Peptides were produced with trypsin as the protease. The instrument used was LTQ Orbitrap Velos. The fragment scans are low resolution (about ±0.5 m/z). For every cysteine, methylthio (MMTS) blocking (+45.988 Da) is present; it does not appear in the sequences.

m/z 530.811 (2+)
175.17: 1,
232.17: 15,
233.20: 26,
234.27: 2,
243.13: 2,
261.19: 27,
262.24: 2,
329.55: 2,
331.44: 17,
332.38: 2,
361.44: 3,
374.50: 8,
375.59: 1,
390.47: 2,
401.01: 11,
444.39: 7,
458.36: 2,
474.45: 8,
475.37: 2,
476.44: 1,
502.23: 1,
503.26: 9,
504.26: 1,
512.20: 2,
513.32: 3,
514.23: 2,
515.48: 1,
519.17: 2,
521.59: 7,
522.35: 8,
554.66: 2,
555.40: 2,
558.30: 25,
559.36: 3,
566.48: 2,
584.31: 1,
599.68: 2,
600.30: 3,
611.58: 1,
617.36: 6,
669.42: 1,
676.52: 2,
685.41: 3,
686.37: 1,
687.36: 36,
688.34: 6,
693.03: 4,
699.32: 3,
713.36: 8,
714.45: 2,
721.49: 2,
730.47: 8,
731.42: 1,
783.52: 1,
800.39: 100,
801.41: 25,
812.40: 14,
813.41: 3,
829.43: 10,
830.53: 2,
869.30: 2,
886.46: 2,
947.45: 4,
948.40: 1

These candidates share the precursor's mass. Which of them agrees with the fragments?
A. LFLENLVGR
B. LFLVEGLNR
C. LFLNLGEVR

A, which is LFLENLVGR. Totals of matched b and y ions: 17 for A, 9 for B and 9 for C.

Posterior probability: 0.99
Fragment matches: 232.17 y2, 233.20 a2, 243.13 b2-18, 261.19 b2, 331.44 y3, 401.01 y7^2, 444.39 y4, 474.45 y8^2, 503.26 b4, 504.26 b4 isotope, 558.30 y5, 559.36 y5 isotope, 600.30 b5-17, 617.36 b5, 687.36 y6, 688.34 y6 isotope, 713.36 b6-17, 714.45 b6-17 isotope, 730.47 b6, 731.42 b6 isotope, 800.39 y7, 801.41 y7 isotope, 812.40 b7-17, 813.41 b7-17 isotope, 829.43 b7, 830.53 b7 isotope, 947.45 y8, 948.40 y8 isotope